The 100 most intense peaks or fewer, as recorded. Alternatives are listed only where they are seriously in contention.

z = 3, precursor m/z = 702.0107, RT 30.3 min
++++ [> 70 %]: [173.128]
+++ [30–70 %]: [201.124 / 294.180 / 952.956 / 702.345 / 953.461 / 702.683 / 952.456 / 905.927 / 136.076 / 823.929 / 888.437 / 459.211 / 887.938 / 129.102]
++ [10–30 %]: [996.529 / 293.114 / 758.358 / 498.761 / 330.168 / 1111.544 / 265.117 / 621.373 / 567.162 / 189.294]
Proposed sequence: SLEEIQKEFEGKGYGDFK
Confidence: 60%
Matched peaks:
- y1-H2O, 129.102
- imm(Y), 136.076
- a2, 173.128
- b2, 201.124
- y2, 294.180
- b3, 330.168
- b4, 459.211
- y13-NH3(2+), 758.358
- y15(2+), 887.938
- y15(2+) M+1, 888.437
- b16(2+), 905.927
- y16(2+), 952.456
- y16(2+) M+1, 952.956
- y16(2+) M+2, 953.461

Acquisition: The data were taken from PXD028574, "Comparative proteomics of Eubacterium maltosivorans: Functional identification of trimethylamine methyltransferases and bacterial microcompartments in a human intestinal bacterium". This sample is of Eubacterium maltosivorans origin. Conditions of this sample: material: cells; medium: basal medium with 2.5 g/L peptone and 2.5 g/L yeast extract; treatment: carnitine; dose: 20 mM; time: late exponential phase. Protease for the digest: trypsin. Mass spectrometer Orbitrap Exploris 480, fragmentation HCD.